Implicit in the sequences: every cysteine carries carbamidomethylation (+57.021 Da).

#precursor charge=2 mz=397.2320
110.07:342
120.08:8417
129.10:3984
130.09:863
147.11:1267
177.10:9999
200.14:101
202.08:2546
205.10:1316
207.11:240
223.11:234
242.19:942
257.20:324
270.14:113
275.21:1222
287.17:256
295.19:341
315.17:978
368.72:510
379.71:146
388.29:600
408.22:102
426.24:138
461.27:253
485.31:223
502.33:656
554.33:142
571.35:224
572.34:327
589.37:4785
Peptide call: GFSNLKK
Match probability: 99%
Elemental formula: C36H60N10O10
Theoretical neutral mass: 792.4494 Da
Matched intensity: 95%
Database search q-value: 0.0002
Species: Homo sapiens
Precursor neutral mass: 792.449 Da
Order not shown by the fragments: none
Ion assignments: 120.08 [immonium F], 129.10 [y1-H2O], 130.09 [y1-NH3], 147.11 [y1], 177.10 [a2], 202.08 [int(SN)], 205.10 [b2], 242.19 [int(LK)], 257.20 [y2-H2O], 275.21 [y2], 295.19 [y5 2+], 315.17 [int(SNL)], 368.72 [y6 2+], 388.29 [y3], 485.31 [y4-NH3], 502.33 [y4], 571.35 [y5-H2O], 572.34 [y5-NH3], 589.37 [y5]

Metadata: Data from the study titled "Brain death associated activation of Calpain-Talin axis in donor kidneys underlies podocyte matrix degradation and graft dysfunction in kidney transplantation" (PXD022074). The sample analysed here came from Homo sapiens. Sample conditions: run type: fraction series; material: kidney cortex biopsy, pooled; fraction: gel slice 07. The proteins were cleaved with trypsin. Instrument for these spectra: Q Exactive HF.